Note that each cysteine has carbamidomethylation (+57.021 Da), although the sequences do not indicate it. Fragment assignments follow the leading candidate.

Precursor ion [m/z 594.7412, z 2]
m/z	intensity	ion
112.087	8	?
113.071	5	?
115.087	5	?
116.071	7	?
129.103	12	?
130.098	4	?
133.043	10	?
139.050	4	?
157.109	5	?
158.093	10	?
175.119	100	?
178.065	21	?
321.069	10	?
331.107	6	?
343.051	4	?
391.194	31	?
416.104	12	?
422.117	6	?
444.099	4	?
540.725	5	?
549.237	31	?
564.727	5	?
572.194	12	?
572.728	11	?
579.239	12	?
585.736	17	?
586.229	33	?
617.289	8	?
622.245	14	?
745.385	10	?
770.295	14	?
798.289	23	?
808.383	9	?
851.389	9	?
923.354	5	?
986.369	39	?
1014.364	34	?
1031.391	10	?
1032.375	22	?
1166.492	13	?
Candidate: no peptide assigned

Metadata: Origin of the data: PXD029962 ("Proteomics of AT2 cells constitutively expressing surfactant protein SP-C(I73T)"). Species of origin: Mus musculus. The enzyme used for digestion was trypsin. Fragmentation by HCD; spectra measured on Q Exactive HF.